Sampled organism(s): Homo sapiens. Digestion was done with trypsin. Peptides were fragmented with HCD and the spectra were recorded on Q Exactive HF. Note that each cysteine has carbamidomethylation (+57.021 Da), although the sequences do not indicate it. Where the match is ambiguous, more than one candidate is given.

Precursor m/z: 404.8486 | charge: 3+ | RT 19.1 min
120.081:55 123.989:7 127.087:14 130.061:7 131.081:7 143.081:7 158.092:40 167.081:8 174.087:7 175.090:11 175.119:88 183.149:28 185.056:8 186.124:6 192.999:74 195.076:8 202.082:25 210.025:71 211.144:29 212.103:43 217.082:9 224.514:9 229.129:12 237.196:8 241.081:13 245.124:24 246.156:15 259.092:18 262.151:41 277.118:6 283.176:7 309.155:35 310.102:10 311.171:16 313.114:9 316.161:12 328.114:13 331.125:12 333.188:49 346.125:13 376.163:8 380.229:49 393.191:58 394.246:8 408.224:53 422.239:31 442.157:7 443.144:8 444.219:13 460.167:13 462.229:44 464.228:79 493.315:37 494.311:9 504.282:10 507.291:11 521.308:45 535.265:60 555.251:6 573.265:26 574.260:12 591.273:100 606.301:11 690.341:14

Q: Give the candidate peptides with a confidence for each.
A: NSEEFAAAMSR
Probability correct: 0.99

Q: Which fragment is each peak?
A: y1 175.119, y2 262.151, y3 393.191, y4 464.228, y5 535.265, y6 606.301, b2 202.082, b3 331.125, b4 460.167, y1-NH3 158.092, y2-NH3 245.124, y3-NH3 376.163, b2-NH3 185.056, b3-H2O 313.114, b4-H2O 442.157, b4-NH3 443.144, a2 174.087, int. SEE-H2O 328.114, int. SEE 346.125, F immonium 120.081
Probable second peptide in the scan: LPPNVVEESAR, charge 3, m/z 404.22; its peaks: b2 211.144, y2 246.156, y3 333.188, b4 422.239, y4 462.229, b5 521.308, y5 591.273, y6 690.341